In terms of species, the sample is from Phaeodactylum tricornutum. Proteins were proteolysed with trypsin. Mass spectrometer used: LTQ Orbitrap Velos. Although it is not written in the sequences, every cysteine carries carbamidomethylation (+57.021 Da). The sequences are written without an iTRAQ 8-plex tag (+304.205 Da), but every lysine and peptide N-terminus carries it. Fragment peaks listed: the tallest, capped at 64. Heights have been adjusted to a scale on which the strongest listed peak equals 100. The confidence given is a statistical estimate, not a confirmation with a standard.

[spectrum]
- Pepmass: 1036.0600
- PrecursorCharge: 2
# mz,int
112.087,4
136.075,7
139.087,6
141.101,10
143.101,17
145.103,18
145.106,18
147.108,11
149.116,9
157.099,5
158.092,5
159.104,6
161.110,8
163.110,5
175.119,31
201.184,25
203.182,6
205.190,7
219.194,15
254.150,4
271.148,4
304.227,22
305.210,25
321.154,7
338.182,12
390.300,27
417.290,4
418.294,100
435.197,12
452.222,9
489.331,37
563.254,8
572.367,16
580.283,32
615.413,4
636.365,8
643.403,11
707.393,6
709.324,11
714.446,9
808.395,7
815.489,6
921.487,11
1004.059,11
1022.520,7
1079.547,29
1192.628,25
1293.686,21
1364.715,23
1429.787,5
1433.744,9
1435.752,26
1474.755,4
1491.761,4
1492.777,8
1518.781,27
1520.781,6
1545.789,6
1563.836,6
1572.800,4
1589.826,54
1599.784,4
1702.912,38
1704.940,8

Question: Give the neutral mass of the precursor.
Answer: 2070.105 Da, calculated as (m/z − 1.00728) × 2.

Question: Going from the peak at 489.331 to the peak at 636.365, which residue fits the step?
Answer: The match is methionine (M) with oxidation: gap 147.034, residue mass 147.035.

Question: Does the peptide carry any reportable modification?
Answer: Yes. Modification entry: oxidation on M3 and deamidation on Q12.

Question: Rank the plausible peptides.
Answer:
- IAM(ox)AATLGTLVQ(deam)QNYR (98%)

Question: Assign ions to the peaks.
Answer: b1 at 418.294, y15-CH4SO at 1589.826, b2 at 489.331, y4 at 580.283, y1 at 175.119, y9 at 1079.547, a1 at 390.300, y14-CH4SO at 1518.781, y13 at 1435.752, y10 at 1192.628, intact tag at 305.210, y12 at 1364.715, y11 at 1293.686, b3-CH4SO at 572.367, y3-NH3 at 435.197, y2 at 338.182, y5 at 709.324, b4-CH4SO at 643.403, prec-CH4SO²⁺ at 1004.059, y7 at 921.487, y3 at 452.222, b5-CH4SO at 714.446, b3 at 636.365, y4-NH3 at 563.254, y6 at 808.395, immonium Y at 136.075, y8 at 1022.520, y2-NH3 at 321.154, b6-CH4SO at 815.489, y1-NH3 at 158.092, immonium R-NH3 at 112.087